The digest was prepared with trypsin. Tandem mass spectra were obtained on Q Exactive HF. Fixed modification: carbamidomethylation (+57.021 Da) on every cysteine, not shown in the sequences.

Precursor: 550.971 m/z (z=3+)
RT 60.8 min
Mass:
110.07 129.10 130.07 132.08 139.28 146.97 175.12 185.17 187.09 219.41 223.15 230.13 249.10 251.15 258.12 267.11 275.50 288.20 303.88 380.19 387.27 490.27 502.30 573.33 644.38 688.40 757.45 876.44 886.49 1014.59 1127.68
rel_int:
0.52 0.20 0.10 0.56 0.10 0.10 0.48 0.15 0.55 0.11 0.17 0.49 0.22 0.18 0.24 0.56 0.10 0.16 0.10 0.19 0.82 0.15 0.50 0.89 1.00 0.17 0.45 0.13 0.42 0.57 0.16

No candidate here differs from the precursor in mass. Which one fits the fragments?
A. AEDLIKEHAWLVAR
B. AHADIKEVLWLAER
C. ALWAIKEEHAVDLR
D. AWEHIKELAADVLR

Answer: D

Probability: 99%
Peak assignments:
imm H: 110.07
y1: 175.12
HI-CO internal: 223.15
a2: 230.13
EH-H2O internal: 249.10
HI internal: 251.15
b2: 258.12
EH internal: 267.11
y2: 288.20
EHI internal: 380.19
y3: 387.27
y4: 502.30
y5: 573.33
y6: 644.38
y12-H2O²⁺: 688.40
y7: 757.45
b7-H2O: 876.44
y8: 886.49
y9: 1014.59
y10: 1127.68